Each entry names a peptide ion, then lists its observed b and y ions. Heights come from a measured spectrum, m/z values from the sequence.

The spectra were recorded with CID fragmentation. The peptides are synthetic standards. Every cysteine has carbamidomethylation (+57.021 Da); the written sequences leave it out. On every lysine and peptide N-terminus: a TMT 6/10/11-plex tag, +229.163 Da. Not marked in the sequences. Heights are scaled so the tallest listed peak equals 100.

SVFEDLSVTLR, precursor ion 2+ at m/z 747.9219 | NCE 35
688.435 ... 100 = y(6)
807.409 ... 97 = b(5)
1079.573 ... 27 = y(9)
692.382 ... 19 = b(4)
803.462 ... 15 = y(7)
920.493 ... 15 = b(6)
416.271 ... 13 = b(2)
1007.525 ... 13 = b(7)
1178.642 ... 13 = y(10)
317.202 ... 12 = b(1)
563.339 ... 10 = b(3)
932.505 ... 10 = y(8)
1207.641 ... 8 = b(9)
1106.593 ... 7 = b(8)
575.351 ... 6 = y(5)
1320.725 ... 5 = b(10)
389.251 ... 3 = y(3)
288.203 ... 2 = y(2)
402.235 ... 2 = y(7)^2
488.319 ... 2 = y(4)
589.824 ... 2 = y(10)^2

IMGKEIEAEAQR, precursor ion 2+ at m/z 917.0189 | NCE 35
574.294 ... 100 = y(5)
1259.743 ... 94 = b(7)
816.421 ... 78 = y(7)
829.963 ... 77 = b(11)^2
1017.617 ... 76 = b(5)
1459.823 ... 67 = b(9)
745.895 ... 61 = y(11)^2
1490.783 ... 61 = y(11)
730.415 ... 59 = b(9)^2
765.934 ... 53 = b(10)^2
374.215 ... 46 = y(3)
1359.743 ... 45 = y(10)
630.375 ... 42 = b(7)^2
888.574 ... 38 = b(4)
1658.919 ... 38 = b(11)
1130.701 ... 30 = b(6)
945.464 ... 28 = y(8)
703.337 ... 25 = y(6)
343.254 ... 24 = b(1)
665.894 ... 20 = b(8)^2
680.375 ... 19 = y(10)^2
1330.781 ... 19 = b(8)
474.295 ... 18 = b(2)
1302.721 ... 16 = y(9)
565.854 ... 14 = b(6)^2
651.864 ... 14 = y(9)^2
1530.860 ... 13 = b(10)
503.257 ... 7 = y(4)
531.316 ... 6 = b(3)
473.235 ... 3 = y(8)^2
303.178 ... 2 = y(2)

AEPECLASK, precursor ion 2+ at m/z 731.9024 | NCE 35
1033.555 ... 100 = y(7)
430.250 ... 53 = b(2)
463.308 ... 20 = y(2)
301.207 ... 17 = b(1)
807.460 ... 17 = y(5)
534.345 ... 16 = y(3)
376.276 ... 13 = y(1)
656.345 ... 13 = b(4)
1000.497 ... 11 = b(7)
1162.598 ... 11 = y(8)
647.429 ... 9 = y(4)
929.460 ... 9 = b(6)
816.376 ... 7 = b(5)
1087.529 ... 7 = b(8)
936.502 ... 3 = y(6)
527.303 ... 2 = b(3)
517.281 ... 1 = y(7)^2

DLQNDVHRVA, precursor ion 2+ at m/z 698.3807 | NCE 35
815.410 ... 100 = b(5)
581.352 ... 83 = y(5)
604.323 ... 35 = b(8)^2
653.857 ... 33 = b(9)^2
1051.537 ... 27 = b(7)
345.224 ... 23 = y(3)
914.478 ... 19 = b(6)
586.340 ... 11 = b(3)
526.286 ... 9 = y(9)^2
482.283 ... 8 = y(4)
458.281 ... 7 = b(2)
810.422 ... 7 = y(7)
938.480 ... 6 = y(8)
700.383 ... 2 = b(4)

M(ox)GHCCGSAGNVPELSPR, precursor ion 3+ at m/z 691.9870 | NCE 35
639.255 ... 100 = b(10)^2
698.383 ... 76 = y(6)
968.516 ... 28 = y(9)
472.288 ... 20 = y(4)
571.286 ... 19 = b(3)
553.723 ... 16 = b(8)^2
518.204 ... 15 = b(7)^2
797.452 ... 15 = y(7)
672.322 ... 14 = y(13)^2
582.233 ... 13 = b(9)^2
911.495 ... 12 = y(8)
1039.553 ... 12 = y(10)
474.688 ... 11 = b(6)^2
601.330 ... 11 = y(5)
891.347 ... 11 = b(5)
849.378 ... 10 = y(16)^2
359.204 ... 9 = y(3)
446.177 ... 9 = b(5)^2
752.338 ... 9 = y(14)^2
801.837 ... 8 = b(13)^2
349.695 ... 7 = y(6)^2
272.172 ... 6 = y(2)
592.307 ... 6 = y(12)^2
731.317 ... 6 = b(4)
366.162 ... 5 = b(4)^2
1183.607 ... 5 = y(12)
563.796 ... 4 = y(11)^2
737.315 ... 4 = b(12)^2
820.867 ... 4 = y(15)^2
377.206 ... 3 = b(1)
434.227 ... 3 = b(2)
520.280 ... 3 = y(10)^2
858.379 ... 3 = b(14)^2
948.369 ... 3 = b(6)
950.421 ... 3 = b(16)^2
1126.585 ... 3 = y(11)
1376.571 ... 3 = b(11)
301.169 ... 2 = y(5)^2
456.251 ... 2 = y(8)^2
901.895 ... 2 = b(15)^2
1035.401 ... 2 = b(7)
1106.438 ... 2 = b(8)
1343.637 ... 2 = y(13)
286.147 ... 1 = b(3)^2
399.229 ... 1 = y(7)^2
484.762 ... 1 = y(9)^2

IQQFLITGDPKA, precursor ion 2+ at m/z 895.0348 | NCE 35
1245.704 ... 100 = b(9)
544.366 ... 96 = y(3)
850.511 ... 22 = b(11)^2
859.524 ... 19 = b(5)
972.608 ... 15 = b(6)
817.462 ... 11 = y(6)
746.440 ... 10 = b(4)
1073.656 ... 9 = b(7)
599.371 ... 6 = b(3)
930.546 ... 6 = y(7)
447.313 ... 4 = y(2)
471.313 ... 4 = b(2)
659.393 ... 4 = y(4)
659.882 ... 4 = y(10)^2
716.414 ... 4 = y(5)
1043.630 ... 4 = y(8)
1130.677 ... 4 = b(8)
343.254 ... 3 = b(1)
1446.815 ... 3 = y(11)
595.853 ... 2 = y(9)^2
723.911 ... 2 = y(11)^2
1190.698 ... 2 = y(9)
1318.757 ... 2 = y(10)
1342.757 ... 1 = b(10)

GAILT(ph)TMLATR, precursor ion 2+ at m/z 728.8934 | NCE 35
692.376 ... 100 = y(6)
584.397 ... 34 = b(4)
471.313 ... 16 = b(3)
460.288 ... 15 = y(4)
591.328 ... 13 = y(5)
358.229 ... 12 = b(2)
347.204 ... 11 = y(3)
1110.583 ... 11 = b(8)
997.499 ... 9 = b(7)
585.801 ... 8 = y(10)^2
873.390 ... 6 = y(7)
1181.620 ... 6 = b(9)
1099.558 ... 5 = y(9)
276.167 ... 4 = y(2)
287.192 ... 4 = b(1)
986.474 ... 4 = y(8)
1282.668 ... 3 = b(10)
765.411 ... 2 = b(5)
1170.595 ... 2 = y(10)
550.283 ... 1 = y(9)^2
866.459 ... 1 = b(6)